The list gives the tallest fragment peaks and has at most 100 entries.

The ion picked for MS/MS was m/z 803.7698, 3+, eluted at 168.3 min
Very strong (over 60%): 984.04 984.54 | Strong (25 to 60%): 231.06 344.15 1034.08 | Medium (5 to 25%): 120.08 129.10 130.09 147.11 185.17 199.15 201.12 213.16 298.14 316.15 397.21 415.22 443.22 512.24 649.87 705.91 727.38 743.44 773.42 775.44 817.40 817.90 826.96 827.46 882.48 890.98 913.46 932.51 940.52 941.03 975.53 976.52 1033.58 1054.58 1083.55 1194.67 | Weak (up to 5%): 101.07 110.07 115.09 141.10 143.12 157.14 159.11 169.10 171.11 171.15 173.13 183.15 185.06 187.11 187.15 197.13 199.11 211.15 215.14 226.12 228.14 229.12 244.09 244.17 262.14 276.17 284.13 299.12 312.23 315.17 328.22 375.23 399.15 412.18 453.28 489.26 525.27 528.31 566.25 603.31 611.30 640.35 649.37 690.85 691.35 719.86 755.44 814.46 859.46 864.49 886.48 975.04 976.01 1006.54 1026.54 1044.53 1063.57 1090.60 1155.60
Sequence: N[Deamidated]DLVSVQNQLRSPAIGLNNLDK (very strong)
Molecular formula: C102H173N31O36 | Calculated monoisotopic mass: 2408.2660 Da | Intensity explained: 70% | Cleavages seen: 16 of 21 | Taxon: Homo sapiens | Observed mass: 2408.288 Da
Fragment ions:
- 101.07: Imm-Q
- 129.10: y1-H2O
- 130.09: y1-NH3
- 141.10: int(PA-CO)
- 143.12: int(IG-CO)
- 147.11: y1
- 159.11: int(VS-CO)
- 169.10: int(PA)
- 171.11: int(IG)
- 185.17: int(LV-CO)
- 187.11: int(VS)
- 201.12: int(DL-CO)
- 213.16: int(LV)
- 228.14: int(VQ)
- 229.12: int(DL)
- 231.06: b2
- 262.14: y2
- 315.17: int(SVQ)
- 316.15: a3
- 344.15: b3
- 375.23: y3
- 415.22: a4
- 443.22: b4
- 489.26: y4
- 512.24: b5-H2O
- 603.31: y5
- 611.30: b6-H2O
- 640.35: y12-H2O++
- 649.37: y12++
- 705.91: y13++
- 773.42: y7
- 826.96: y15++
- 827.46: y15++ M+1
- 882.48: y16-NH3++
- 886.48: y8
- 890.98: y16++
- 940.52: y17++
- 975.04: y18-H2O++
- 975.53: y18-NH3++
- 984.04: y18++
- 984.54: y18++ M+1
- 1033.58: y19++
- 1034.08: y19++ M+1
- 1054.58: y10

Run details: The biological source of the sample is Homo sapiens. Conditions of this sample: method: Q Exactive, LC-MS/MS. Fragmented by HCD.